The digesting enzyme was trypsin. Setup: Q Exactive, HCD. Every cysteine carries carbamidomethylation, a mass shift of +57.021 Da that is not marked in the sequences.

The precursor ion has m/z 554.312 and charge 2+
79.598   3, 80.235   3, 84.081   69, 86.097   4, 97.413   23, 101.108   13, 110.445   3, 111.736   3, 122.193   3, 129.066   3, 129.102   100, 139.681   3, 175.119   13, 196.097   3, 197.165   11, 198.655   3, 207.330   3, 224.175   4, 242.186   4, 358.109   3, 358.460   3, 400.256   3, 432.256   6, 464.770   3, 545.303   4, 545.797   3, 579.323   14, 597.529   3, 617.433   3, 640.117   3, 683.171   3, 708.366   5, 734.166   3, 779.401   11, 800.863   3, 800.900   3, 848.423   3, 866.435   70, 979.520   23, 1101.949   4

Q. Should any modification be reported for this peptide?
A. No modification to report.

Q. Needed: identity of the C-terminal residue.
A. Arginine (R)

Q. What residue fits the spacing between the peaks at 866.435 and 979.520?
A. That is a gap of 113.085, so it matches leucine or isoleucine (L/I) (residue mass 113.084).

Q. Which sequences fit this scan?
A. KLSQESFLR (high)

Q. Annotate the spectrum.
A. y(7) (866.44), immonium K-NH3 (84.08), y(8) (979.52), a(1) (101.11), y(1) (175.12), y(6) (779.40), prec-H2O 2+ (545.30), immonium L/I (86.10), b(2)-H2O (224.18), b(2) (242.19), y(7)-H2O (848.42), prec-NH3 2+ (545.80)

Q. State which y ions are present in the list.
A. y1, y6, y7 and y8.

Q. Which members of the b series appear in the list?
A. b2.

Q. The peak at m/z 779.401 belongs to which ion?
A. m/z: 779.401 | Ion: y(6) | Description: the last 6 residues (QESFLR), charge 1+